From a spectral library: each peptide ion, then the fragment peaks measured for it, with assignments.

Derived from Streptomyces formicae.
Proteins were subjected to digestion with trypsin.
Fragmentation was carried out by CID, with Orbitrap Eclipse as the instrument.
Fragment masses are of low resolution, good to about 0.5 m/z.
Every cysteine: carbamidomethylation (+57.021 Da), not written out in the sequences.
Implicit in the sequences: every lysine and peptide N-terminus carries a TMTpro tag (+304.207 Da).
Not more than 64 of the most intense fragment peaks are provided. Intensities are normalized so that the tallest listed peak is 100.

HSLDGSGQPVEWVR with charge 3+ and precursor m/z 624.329
265.1 -> 2
274.2 -> 2 "y2"
307.7 -> 2
312.7 -> 2
321.8 -> 3 "b3++"
379.2 -> 11 "b4++"
379.7 -> 3
393.3 -> 20 "y6++"
393.8 -> 7
407.7 -> 5
408.3 -> 2
437.4 -> 3
442.2 -> 16 "b1 or y3-H2O"
442.8 -> 3
448.2 -> 2
451.2 -> 12 "b6++"
451.8 -> 2
460.3 -> 8 "y3"
470.7 -> 6 "b7-H2O++"
479.3 -> 3
479.9 -> 9 "b7++"
488.3 -> 17
488.8 -> 5
520.7 -> 3
529.7 -> 16 "y9++"
530.4 -> 2
534.8 -> 14 "b8-H2O++"
535.3 -> 4
543.3 -> 3
543.8 -> 100 "b8++"
544.4 -> 22
571.6 -> 2
573.8 -> 4
589.4 -> 21 "y4"
590.3 -> 2 "y4 isotope"
592.3 -> 2
598.1 -> 3
606.3 -> 2
606.8 -> 2
612.6 -> 29
641.9 -> 4 "b10++"
642.4 -> 2 "b3"
688.4 -> 4 "y5"
706.4 -> 7
706.9 -> 3
757.4 -> 3 "b4"
775.5 -> 2
785.5 -> 78 "y6"
786.4 -> 28 "y6 isotope"
799.4 -> 3 "b12++"
849.0 -> 4 "b13++"
849.4 -> 2
901.5 -> 2 "b6"
913.6 -> 4 "y7"
953.5 -> 2
958.6 -> 4 "b7"
970.5 -> 7 "y8"
971.5 -> 4 "y8 isotope"
1057.5 -> 2
1086.6 -> 13 "b8"
1087.6 -> 4 "b8 isotope"
1114.6 -> 4 "y10"
1229.6 -> 3 "y11"
1230.6 -> 2 "y11 isotope"
Match confidence: confident, 99%

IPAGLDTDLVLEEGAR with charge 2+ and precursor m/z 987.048
305.2 -> 2
390.3 -> 7 "a1"
417.2 -> 1
418.3 -> 25 "b1"
432.2 -> 1 "y4"
561.3 -> 1 "y5"
586.5 -> 1
674.3 -> 2 "y6"
778.5 -> 2
840.5 -> 5
871.5 -> 5 "b6"
886.5 -> 8 "y8"
887.3 -> 1 "y8 isotope"
1087.6 -> 5 "b8"
1102.6 -> 9 "y10"
1103.5 -> 3 "y10 isotope"
1217.6 -> 3 "y11"
1218.5 -> 1 "y11 isotope"
1299.9 -> 2
1330.7 -> 2
1387.6 -> 5 "y13"
1388.8 -> 1
1412.8 -> 1 "b11"
1458.7 -> 1
1537.8 -> 2 "y15-H2O"
1555.8 -> 100 "y15"
1556.8 -> 24 "y15 isotope"
1557.7 -> 1
1670.8 -> 2 "b13"
1813.0 -> 5
1813.9 -> 3
1814.8 -> 1
1815.9 -> 4
1816.9 -> 2
1817.9 -> 5
1818.9 -> 5
Match confidence: confident, 99%

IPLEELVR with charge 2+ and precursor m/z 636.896
230.1 -> 2
257.1 -> 1
304.2 -> 2
305.2 -> 9
322.1 -> 4
346.1 -> 1
379.2 -> 3
387.3 -> 14 "y3"
388.2 -> 4 "y3 isotope"
389.1 -> 2
390.3 -> 20 "a1"
408.2 -> 2
417.2 -> 3
418.3 -> 76 "b1"
419.2 -> 2 "b1 isotope"
443.7 -> 5
451.3 -> 7
469.3 -> 1
500.3 -> 2
516.3 -> 19 "y4"
549.9 -> 2
592.2 -> 2
601.5 -> 1
602.1 -> 2
606.5 -> 2
606.9 -> 2
608.9 -> 2
610.9 -> 3
615.8 -> 3
619.4 -> 6
620.3 -> 4
624.7 -> 2
627.9 -> 7 "prec-H2O++"
628.5 -> 3
680.8 -> 2
723.3 -> 3
757.5 -> 18 "b4"
758.5 -> 2
855.5 -> 100 "y7"
856.6 -> 13 "y7 isotope"
876.9 -> 2
886.5 -> 24 "b5"
887.5 -> 3 "b5 isotope"
951.5 -> 7
968.5 -> 2
999.6 -> 11 "b6"
1000.5 -> 2 "b6 isotope"
1041.6 -> 3
1043.6 -> 6
1098.7 -> 13 "b7"
1099.6 -> 4 "b7 isotope"
1111.7 -> 10
1112.6 -> 33
1113.6 -> 9
1114.6 -> 17
1115.6 -> 39
1116.6 -> 22
1117.7 -> 33
1118.7 -> 20
1119.6 -> 2
1142.6 -> 2
1143.6 -> 2
1145.5 -> 1
1146.7 -> 2
Match confidence: confident, 99%